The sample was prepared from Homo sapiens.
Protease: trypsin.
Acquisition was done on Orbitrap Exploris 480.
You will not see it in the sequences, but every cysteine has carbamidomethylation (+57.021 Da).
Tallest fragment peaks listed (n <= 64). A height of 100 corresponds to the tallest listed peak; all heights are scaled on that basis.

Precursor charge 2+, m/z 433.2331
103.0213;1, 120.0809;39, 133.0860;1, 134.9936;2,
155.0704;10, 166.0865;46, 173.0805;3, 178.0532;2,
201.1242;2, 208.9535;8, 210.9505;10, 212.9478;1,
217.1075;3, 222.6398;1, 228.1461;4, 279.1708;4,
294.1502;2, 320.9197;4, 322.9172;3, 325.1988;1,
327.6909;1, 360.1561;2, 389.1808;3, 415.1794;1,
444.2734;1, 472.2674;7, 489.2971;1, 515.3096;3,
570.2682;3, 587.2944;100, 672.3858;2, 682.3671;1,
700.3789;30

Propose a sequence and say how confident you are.
#1 RAPFDLF: 0.98

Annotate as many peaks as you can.
F immonium (120.0809), y1 (166.0865), b2 (228.1461), y2 (279.1708), b5(2+) (294.1502), b3 (325.1988), int(PFD) (360.1561), a4 (444.2734), b4 (472.2674), b5-17 (570.2682), b5 (587.2944), a6 (672.3858), b6-18 (682.3671), b6 (700.3789)

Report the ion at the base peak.
The ion b5 accounts for m/z 587.2944: the first 5 residues (RAPFD), charge 1+.

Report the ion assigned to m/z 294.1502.
For m/z 294.1502, the assignment is b5(2+): the first 5 residues (RAPFD), charge 2+.

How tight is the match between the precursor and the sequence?
Expected m/z 433.2320; deviation +2.6 ppm.

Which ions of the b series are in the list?
b2, b3, b4, b5 and b6.